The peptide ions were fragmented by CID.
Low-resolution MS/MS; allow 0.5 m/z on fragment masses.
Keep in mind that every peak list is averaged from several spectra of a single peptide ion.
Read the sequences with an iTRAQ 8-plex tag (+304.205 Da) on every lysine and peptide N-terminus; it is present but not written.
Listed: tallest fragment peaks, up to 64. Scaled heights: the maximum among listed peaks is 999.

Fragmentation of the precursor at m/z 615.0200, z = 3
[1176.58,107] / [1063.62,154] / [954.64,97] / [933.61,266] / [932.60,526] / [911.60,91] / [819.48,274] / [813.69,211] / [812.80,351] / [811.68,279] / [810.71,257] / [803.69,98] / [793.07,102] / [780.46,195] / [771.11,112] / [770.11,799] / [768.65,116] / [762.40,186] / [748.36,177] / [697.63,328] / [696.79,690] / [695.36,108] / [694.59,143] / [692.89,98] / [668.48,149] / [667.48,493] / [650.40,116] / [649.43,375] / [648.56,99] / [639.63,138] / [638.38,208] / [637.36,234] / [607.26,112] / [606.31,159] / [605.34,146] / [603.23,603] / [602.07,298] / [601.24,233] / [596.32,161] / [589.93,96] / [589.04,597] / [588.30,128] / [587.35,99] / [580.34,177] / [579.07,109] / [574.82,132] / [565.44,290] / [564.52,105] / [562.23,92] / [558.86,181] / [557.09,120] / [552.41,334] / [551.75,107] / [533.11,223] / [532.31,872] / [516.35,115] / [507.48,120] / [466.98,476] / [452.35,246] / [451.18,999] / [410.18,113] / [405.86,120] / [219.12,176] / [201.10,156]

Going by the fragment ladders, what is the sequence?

At charge 3+, a precursor m/z of 615.0200 gives a neutral mass of 1842.038 Da.

Here is the y series, read from the C-terminus and starting from water plus a proton (19.018):
y1 451.18: +432.16 = K(+304.21)
y2 552.41: +101.23 = T
y3 667.48: +115.07 = D
y4 780.46: +112.98 = L/I
y5 911.60: +131.14 = M
Last y ion to MH+: 931.45 = a stretch of undetermined residues

b series | from N-terminus | start H+ (1.007):
b(n) 748.36: +747.35 = a stretch of undetermined residues
b(n) 819.48: +71.12 = A
b(n) 932.60: +113.12 = L/I
b(n) 1063.62: +131.02 = M

Result: [747.35 Da]ALMLDTK, incomplete where a mass is shown. Each L may be isoleucine.

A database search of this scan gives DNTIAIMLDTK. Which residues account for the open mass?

[iTRAQ8plex]-DNTI weighs 747.407, for the gap of 747.35.
Total: 1842.038 Da calculated, 1842.038 Da from the precursor.

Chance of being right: 99%
Annotation: [(410.18, "b5²⁺"), (451.18, "y1"), (452.35, "y1 M+1"), (466.98, "b6²⁺"), (516.35, "b2-H2O"), (532.31, "b7²⁺"), (552.41, "y2"), (589.04, "b8²⁺"), (637.36, "b9-H2O²⁺"), (649.43, "y3-H2O"), (667.48, "y3"), (668.48, "y3 M+1"), (696.79, "b10²⁺"), (748.36, "b4"), (780.46, "y4"), (819.48, "b5"), (911.60, "y5"), (932.60, "b6"), (933.61, "b6 M+1"), (1063.62, "b7")]